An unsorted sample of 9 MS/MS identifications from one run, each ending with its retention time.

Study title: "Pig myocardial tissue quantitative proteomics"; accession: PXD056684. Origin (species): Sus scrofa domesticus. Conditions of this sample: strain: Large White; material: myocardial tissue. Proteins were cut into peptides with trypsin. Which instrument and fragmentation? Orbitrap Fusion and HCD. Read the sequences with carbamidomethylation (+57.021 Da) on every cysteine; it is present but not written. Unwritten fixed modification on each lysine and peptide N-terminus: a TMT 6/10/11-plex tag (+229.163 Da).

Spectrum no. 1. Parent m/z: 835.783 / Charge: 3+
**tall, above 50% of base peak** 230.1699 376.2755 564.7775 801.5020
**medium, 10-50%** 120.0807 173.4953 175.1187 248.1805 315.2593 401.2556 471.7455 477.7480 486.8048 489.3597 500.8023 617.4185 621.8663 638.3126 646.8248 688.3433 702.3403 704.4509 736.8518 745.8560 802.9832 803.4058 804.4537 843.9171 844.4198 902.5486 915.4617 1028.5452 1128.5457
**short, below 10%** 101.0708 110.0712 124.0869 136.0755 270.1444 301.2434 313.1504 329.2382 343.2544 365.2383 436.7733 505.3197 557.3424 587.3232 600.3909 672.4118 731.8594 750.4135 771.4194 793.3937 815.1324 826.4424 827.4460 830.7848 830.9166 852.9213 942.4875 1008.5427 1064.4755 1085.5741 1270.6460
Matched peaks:
* 376.2755 = y1 +K
* 489.3597 = y2 +I
* 617.4185 = y3 +Q
* 704.4509 = y4 +S
* 801.5020 = y5 +P
* 401.2556 = y5²⁺
* 902.5486 = y6 +T
* 942.4875 = b7
* 471.7455 = b7²⁺
* 1128.5457 = b9 +AD
* 564.7775 = b9²⁺
* 638.3126 = b10²⁺ +F
* 702.3403 = b11²⁺ +Q
* 745.8560 = b12²⁺ +S
* 852.9213 = b14²⁺ +LT
* 600.3909 = y3-NH3
* 736.8518 = b12-H2O²⁺
* 793.3937 = b13-H2O²⁺
* 843.9171 = b14-H2O²⁺
* 313.1504 = int(PSQ)
* 101.0708 = Q immonium
* 120.0807 = F immonium
* 230.1699 = whole tag
* 844.4198 = b14-H2O²⁺ M+1
Candidate: SRGEGPEADFQSLTPSQIK (high)
Eluted at 95.1 min

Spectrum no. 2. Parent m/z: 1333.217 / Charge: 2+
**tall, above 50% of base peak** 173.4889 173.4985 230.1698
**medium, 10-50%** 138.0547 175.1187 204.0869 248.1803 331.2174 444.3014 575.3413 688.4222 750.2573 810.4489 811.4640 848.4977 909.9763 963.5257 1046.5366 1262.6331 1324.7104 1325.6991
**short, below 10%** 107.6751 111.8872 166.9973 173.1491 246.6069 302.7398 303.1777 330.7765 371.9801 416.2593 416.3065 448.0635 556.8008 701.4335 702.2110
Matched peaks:
* 175.1187 = y1 +R
* 303.1777 = y2 +Q
* 416.2593 = y3 +L
* 701.4335 = y6 +SVV
* 848.4977 = y7 +F
* 963.5257 = y8 +D
* 1262.6331 = y11 +PSD
* 810.4489 = y12²⁺ +K
* 331.2174 = b1 +T
* 444.3014 = b2 +L
* 575.3413 = b3 +M
* 688.4222 = b4 +L
* 1046.5366 = b7 +NED
* 416.3065 = a2
* 1324.7104 = precursor-NH3²⁺
* 230.1698 = whole tag
Candidate: TLMLNEDKPSDDFSVVLQR (high)
Eluted at 166.7 min

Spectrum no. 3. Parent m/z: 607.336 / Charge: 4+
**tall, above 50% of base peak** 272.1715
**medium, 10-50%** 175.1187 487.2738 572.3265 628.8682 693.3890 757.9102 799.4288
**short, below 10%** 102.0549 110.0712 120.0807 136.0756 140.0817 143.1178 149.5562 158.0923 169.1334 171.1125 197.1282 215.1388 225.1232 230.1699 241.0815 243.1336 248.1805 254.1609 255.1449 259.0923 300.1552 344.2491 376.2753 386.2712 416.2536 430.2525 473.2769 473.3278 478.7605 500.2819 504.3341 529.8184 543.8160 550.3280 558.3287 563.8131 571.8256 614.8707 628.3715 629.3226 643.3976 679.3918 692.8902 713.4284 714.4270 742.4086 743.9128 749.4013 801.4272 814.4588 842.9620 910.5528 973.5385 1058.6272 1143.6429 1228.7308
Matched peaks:
* 175.1187 = y1 +R
* 272.1715 = y2 +P
* 500.2819 = y4 +LD
* 629.3226 = y5 +E
* 742.4086 = y6 +I
* 799.4288 = y7 +G
* 386.2712 = b1 +R
* 430.2525 = b5²⁺
* 973.5385 = b6 +N
* 487.2738 = b6²⁺
* 543.8160 = b7²⁺ +L
* 1143.6429 = b8 +G
* 572.3265 = b8²⁺
* 628.8682 = b9²⁺ +L
* 693.3890 = b10²⁺ +E
* 757.9102 = b11²⁺ +E
* 814.4588 = b12²⁺ +L
* 842.9620 = b13²⁺ +G
* 158.0923 = y1-NH3
* 254.1609 = y2-H2O
* 255.1449 = y2-NH3
* 713.4284 = b4-H2O
* 478.7605 = b6-NH3²⁺
* 563.8131 = b8-NH3²⁺
* 749.4013 = b11-NH3²⁺
* 143.1178 = int(LG-CO)
* 171.1125 = int(LG)
* 215.1388 = int(LE-CO)
* 225.1232 = int(LE-H2O)
* 241.0815 = int(EE-H2O)
* 243.1336 = int(LE)
* 259.0923 = int(EE)
* 300.1552 = int(GLE)
* 102.0549 = E immonium
* 120.0807 = F immonium
* 230.1699 = whole tag
Candidate: RPFTQNLGLEELGIELDPR (high)
Eluted at 187.3 min

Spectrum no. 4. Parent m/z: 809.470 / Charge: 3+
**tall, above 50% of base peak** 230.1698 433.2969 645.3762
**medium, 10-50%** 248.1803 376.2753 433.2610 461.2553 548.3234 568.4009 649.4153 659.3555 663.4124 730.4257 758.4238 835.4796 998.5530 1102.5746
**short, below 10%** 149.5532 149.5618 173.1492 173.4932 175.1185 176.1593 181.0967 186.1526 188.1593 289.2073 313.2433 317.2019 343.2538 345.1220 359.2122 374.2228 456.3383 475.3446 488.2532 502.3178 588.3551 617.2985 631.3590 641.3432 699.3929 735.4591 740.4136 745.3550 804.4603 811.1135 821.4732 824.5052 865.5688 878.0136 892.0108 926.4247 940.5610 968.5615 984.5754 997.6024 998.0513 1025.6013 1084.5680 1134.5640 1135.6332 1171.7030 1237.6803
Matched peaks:
* 376.2753 = y1 +K
* 433.2969 = y2 +G
* 317.2019 = b1 +S
* 374.2228 = b2 +G
* 461.2553 = b3 +S
* 659.3555 = b5 +PT
* 758.4238 = b6 +V
* 968.5615 = b8 +PI
* 663.4124 = b9²⁺ +K
* 892.0108 = b13²⁺
* 1084.5680 = y8-NH3
* 641.3432 = b5-H2O
* 740.4136 = b6-H2O
* 289.2073 = a1
* 433.2610 = a3
* 631.3590 = a5
* 730.4257 = a6
* 940.5610 = a8
* 345.1220 = int(PSC)
* 568.4009 = int(PIK)
* 865.5688 = int(PTVPIK)
* 230.1698 = whole tag
Candidate: SGSPTVPIKPSCIPNGK (high)
Eluted at 90.5 min

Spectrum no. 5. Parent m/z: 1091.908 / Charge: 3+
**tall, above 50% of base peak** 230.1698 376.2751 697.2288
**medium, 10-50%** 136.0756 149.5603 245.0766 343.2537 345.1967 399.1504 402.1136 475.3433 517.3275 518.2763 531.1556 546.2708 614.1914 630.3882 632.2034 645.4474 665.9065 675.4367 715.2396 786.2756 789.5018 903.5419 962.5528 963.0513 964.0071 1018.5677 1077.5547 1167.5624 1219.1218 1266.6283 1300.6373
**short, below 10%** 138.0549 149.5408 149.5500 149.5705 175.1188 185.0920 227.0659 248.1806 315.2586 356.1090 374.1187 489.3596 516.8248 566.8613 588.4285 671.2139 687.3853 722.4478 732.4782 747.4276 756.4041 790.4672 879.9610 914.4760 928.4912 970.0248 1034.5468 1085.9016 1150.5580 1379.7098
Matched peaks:
* 376.2751 = y1 +K
* 489.3596 = y2 +I
* 675.4367 = y3 +W
* 790.4672 = y4 +D
* 928.4912 = y11²⁺
* 345.1967 = b1 +D
* 546.2708 = b4 +GGS
* 756.4041 = b6 +PI
* 914.4760 = b8 +TG
* 970.0248 = b14²⁺
* 1034.5468 = b15²⁺ +E
* 518.2763 = a4
* 1085.9016 = precursor-H2O³⁺
* 136.0756 = Y immonium
* 230.1698 = whole tag
Candidate: DGGSPITGYLVEYKEEGTEDWIK (high)
Eluted at 213.2 min

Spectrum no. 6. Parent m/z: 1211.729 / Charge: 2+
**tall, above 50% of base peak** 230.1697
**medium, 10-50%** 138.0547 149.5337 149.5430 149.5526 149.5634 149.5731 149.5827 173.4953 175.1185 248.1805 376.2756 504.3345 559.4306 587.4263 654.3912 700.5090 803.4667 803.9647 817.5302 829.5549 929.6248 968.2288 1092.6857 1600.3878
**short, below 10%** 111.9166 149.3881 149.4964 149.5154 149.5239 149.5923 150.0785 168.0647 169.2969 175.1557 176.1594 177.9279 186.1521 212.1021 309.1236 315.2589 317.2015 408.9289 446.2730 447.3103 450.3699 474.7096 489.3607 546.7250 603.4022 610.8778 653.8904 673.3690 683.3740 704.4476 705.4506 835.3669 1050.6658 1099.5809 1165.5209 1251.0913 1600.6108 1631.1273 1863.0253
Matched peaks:
* 376.2756 = y1 +K
* 447.3103 = y2 +A
* 504.3345 = y3 +G
* 603.4022 = y4 +V
* 704.4476 = y5 +T
* 817.5302 = y6 +L
* 587.4263 = b1 +K
* 700.5090 = b2 +L
* 829.5549 = b3 +E
* 803.4667 = b10²⁺
* 559.4306 = a1
* 230.1697 = whole tag
* 803.9647 = b10²⁺ M+1
Candidate: KLEVYQSIADLTVGAK (high)
Eluted at 180.7 min

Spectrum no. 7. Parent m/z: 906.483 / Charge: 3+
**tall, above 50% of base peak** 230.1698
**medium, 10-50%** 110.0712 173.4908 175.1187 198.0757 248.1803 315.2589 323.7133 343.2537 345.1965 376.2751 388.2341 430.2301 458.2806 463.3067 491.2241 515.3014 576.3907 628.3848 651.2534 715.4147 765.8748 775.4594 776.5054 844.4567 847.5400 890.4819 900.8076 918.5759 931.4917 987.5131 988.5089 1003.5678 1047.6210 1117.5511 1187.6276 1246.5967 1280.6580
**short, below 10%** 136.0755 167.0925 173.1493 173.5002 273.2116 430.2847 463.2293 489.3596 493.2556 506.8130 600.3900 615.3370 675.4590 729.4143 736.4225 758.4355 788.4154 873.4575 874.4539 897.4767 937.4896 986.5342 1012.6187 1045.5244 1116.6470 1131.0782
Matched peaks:
* 376.2751 = y1 +K
* 323.7133 = y4²⁺ +GGR
* 775.4594 = y5 +E
* 388.2341 = y5²⁺
* 890.4819 = y6 +D
* 1003.5678 = y7 +L
* 1116.6470 = y8 +I
* 736.4225 = y12²⁺
* 937.4896 = y16²⁺
* 1045.5244 = y18²⁺ +SE
* 345.1965 = b1 +D
* 458.2806 = b2 +L
* 515.3014 = b3 +G
* 628.3848 = b4 +L
* 715.4147 = b5 +S
* 844.4567 = b6 +E
* 931.4917 = b7 +S
* 988.5089 = b8 +G
* 1117.5511 = b9 +E
* 1246.5967 = b10 +E
* 758.4355 = y5-NH3
* 873.4575 = y6-NH3
* 986.5342 = y7-NH3
* 430.2847 = a2
* 600.3900 = a4
* 900.8076 = precursor-NH3³⁺
* 230.1698 = whole tag
* 874.4539 = y6-NH3 M+1
Candidate: DLGLSESGEEVNAAILDEGGRK (high)
Eluted at 138.1 min

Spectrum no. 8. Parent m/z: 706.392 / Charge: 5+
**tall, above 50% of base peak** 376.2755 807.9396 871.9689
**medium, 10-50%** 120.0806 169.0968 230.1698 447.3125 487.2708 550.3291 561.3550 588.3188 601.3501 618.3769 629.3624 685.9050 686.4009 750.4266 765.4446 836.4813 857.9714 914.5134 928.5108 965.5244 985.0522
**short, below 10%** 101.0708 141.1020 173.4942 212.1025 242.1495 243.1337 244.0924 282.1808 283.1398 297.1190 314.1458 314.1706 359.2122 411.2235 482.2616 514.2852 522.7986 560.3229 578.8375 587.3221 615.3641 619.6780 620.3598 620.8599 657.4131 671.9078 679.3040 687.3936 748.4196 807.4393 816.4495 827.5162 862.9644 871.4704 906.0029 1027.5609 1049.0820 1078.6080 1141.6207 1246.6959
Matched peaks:
* 376.2755 = y1 +K
* 447.3125 = y2 +A
* 561.3550 = y3 +N
* 618.3769 = y4 +G
* 765.4446 = y5 +F
* 836.4813 = y6 +A
* 965.5244 = y7 +E
* 1078.6080 = y8 +L
* 1246.6959 = y10 +PA
* 359.2122 = b1 +E
* 487.2708 = b2 +Q
* 588.3188 = b3 +T
* 550.3291 = b6²⁺ +PGK
* 578.8375 = b7²⁺ +G
* 629.3624 = b8²⁺ +T
* 685.9050 = b9²⁺ +L
* 750.4266 = b10²⁺ +E
* 807.9396 = b11²⁺ +D
* 871.9689 = b12²⁺ +Q
* 928.5108 = b13²⁺ +I
* 985.0522 = b14²⁺ +I
* 1049.0820 = b15²⁺ +Q
* 1141.6207 = b17²⁺ +AN
* 601.3501 = y4-NH3
* 748.4196 = y5-NH3
* 620.3598 = b8-H2O²⁺
* 862.9644 = b12-H2O²⁺
* 560.3229 = a3
* 141.1020 = int(PA-CO)
* 169.0968 = int(PA)
* 212.1025 = int(NP)
* 242.1495 = int(QI)
* 243.1337 = int(LE)
* 244.0924 = int(DQ)
* 282.1808 = int(PAL)
* 283.1398 = int(ANP)
* 314.1458 = int(QAN)
* 314.1706 = int(ALE)
* 411.2235 = int(PALE)
* 482.2616 = int(PALEA)
* 101.0708 = Q immonium
* 120.0806 = F immonium
* 230.1698 = whole tag
* 620.8599 = b8-H2O²⁺ M+1
* 686.4009 = b9²⁺ M+1
Candidate: EQTPGKGTLEDQIIQANPALEAFGNAK (high)
Eluted at 189.0 min

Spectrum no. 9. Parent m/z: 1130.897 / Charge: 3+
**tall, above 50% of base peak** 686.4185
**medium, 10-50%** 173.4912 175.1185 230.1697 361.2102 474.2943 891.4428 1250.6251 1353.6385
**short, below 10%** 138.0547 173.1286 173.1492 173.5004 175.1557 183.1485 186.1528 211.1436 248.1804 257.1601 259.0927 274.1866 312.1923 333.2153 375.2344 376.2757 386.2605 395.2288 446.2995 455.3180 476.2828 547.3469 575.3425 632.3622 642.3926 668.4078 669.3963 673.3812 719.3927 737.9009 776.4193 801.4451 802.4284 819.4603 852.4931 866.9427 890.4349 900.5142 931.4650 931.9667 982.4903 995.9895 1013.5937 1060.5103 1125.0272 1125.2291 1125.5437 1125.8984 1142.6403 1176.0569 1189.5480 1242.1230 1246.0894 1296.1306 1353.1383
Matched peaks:
* 175.1185 = y1 +R
* 274.1866 = y2 +V
* 375.2344 = y3 +T
* 476.2828 = y4 +T
* 686.4185 = y6 +PL
* 801.4451 = y7 +D
* 900.5142 = y8 +V
* 1013.5937 = y9 +L
* 1142.6403 = y10 +E
* 1250.6251 = y19²⁺
* 361.2102 = b1 +M
* 474.2943 = b2 +L
* 575.3425 = b3 +T
* 632.3622 = b4 +G
* 719.3927 = b5 +S
* 776.4193 = b6 +G
* 891.4428 = b7 +D
* 673.3812 = b9²⁺ +PK
* 737.9009 = b10²⁺ +E
* 802.4284 = b11²⁺ +E
* 866.9427 = b12²⁺ +E
* 931.4650 = b13²⁺ +E
* 995.9895 = b14²⁺ +E
* 1060.5103 = b15²⁺ +E
* 1125.0272 = b16²⁺ +E
* 1189.5480 = b17²⁺ +E
* 1246.0894 = b18²⁺ +L
* 1353.1383 = b20²⁺ +VD
* 257.1601 = y2-NH3
* 668.4078 = y6-H2O
* 669.3963 = y6-NH3
* 1242.1230 = y19-NH3²⁺
* 333.2153 = a1
* 446.2995 = a2
* 547.3469 = a3
* 1125.2291 = precursor-NH3³⁺
* 183.1485 = int(PL-CO)
* 211.1436 = int(PL)
* 259.0927 = int(EE)
* 312.1923 = int(PLT)
* 455.3180 = int(PK)
* 230.1697 = whole tag
* 931.9667 = b13²⁺ M+1
* 1353.6385 = b20²⁺ M+1
Candidate: MLTGSGDPKEEEEEEEELVDPLTTVR (high)
Eluted at 187.6 min